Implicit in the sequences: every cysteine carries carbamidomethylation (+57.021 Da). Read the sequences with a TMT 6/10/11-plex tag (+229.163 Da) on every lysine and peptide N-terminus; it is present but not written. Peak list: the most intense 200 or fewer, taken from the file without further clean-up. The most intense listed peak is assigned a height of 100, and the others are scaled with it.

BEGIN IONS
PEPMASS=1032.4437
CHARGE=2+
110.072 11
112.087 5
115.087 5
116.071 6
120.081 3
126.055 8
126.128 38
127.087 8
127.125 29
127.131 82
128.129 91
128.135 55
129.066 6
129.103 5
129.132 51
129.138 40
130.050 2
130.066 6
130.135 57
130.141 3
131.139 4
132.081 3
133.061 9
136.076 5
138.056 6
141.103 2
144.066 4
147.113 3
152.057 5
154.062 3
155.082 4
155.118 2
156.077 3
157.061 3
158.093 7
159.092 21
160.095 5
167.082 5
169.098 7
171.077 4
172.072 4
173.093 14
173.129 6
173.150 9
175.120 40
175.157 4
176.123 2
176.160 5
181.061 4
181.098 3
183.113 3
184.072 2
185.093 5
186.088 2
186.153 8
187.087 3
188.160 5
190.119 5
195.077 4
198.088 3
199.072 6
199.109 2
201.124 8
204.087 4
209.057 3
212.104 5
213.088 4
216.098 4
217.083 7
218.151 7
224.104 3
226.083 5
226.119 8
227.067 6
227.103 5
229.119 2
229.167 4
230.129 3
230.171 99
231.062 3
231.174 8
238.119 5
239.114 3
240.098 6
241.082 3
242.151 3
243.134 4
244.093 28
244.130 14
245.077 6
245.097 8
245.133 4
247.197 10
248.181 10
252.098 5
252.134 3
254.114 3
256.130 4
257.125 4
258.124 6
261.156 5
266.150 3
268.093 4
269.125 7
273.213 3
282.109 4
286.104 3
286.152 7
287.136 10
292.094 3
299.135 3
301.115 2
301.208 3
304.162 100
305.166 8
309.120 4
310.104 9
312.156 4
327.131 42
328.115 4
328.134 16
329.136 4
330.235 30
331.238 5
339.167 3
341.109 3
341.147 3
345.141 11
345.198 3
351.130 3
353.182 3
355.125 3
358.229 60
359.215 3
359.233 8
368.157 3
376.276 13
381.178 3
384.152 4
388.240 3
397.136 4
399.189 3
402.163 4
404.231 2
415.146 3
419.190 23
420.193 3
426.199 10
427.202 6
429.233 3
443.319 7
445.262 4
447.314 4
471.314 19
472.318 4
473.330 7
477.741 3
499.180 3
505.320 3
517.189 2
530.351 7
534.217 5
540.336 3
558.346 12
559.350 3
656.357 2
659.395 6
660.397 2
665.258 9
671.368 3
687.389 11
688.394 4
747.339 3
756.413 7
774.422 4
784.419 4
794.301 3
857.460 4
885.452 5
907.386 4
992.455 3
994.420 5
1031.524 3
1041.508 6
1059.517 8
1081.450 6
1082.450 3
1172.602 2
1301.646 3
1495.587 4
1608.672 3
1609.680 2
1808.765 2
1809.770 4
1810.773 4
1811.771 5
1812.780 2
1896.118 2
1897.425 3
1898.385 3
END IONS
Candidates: {"QLSES(+79.97)ESSLEMDDER": "75%", "QLSESES(+79.97)SLEMDDER": "20%"}
The doubt is over which residue is modified.
Source protein: Coiled-coil domain-containing protein 6 (Ccdc6, D3YZP9)
Neutral mass: 2062.873 Da
Interpreted peaks (top candidate): 304.162 = y2 | 230.171 = cleaved tag | 128.129 = reporter | 127.131 = reporter | 358.229 = b1 | 130.135 = reporter | 128.135 = reporter | 129.132 = reporter | 175.120 = y1 | 129.138 = reporter | 126.128 = reporter | 330.235 = a1 | 127.125 = reporter | 419.190 = y3 | 471.314 = b2 | 558.346 = b3 | 687.389 = b4 | 287.136 = y2-NH3 | 665.258 = y5 | 231.174 = cleaved tag 13C | 305.166 = y2 13C | 1059.517 = b8-H3PO4 | 359.233 = b1 13C | 443.319 = a2 | 158.093 = y1-NH3 | 530.351 = a3 | 756.413 = b5-H3PO4 | 286.152 = y2-H2O | 1081.450 = y9 | 659.395 = a4 | 112.087 = imm R-NH3 | 331.238 = a1 13C | 994.420 = y8 | 885.452 = b6-H3PO4 | 534.217 = y4 | 688.394 = b4 13C | 131.139 = reporter | 907.386 = y7 | 1495.587 = y13-H3PO4 | 472.318 = b2 13C | 402.163 = y3-NH3 | 794.301 = y6 | 420.193 = y3 13C | 1082.450 = y9 13C | 559.350 = b3 13C | 540.336 = b3-H2O | 1608.672 = y14-H3PO4 | 1301.646 = b10-H3PO4 | 130.141 = reporter | 660.397 = a4 13C | 1172.602 = b9-H3PO4 | 176.123 = y1 13C | 1609.680 = y14-H3PO4 13C | 517.189 = y4-NH3

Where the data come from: The sample analysed here came from Mus musculus. Recorded for this sample: strain: C57BL/6J; material: pancreatic islets.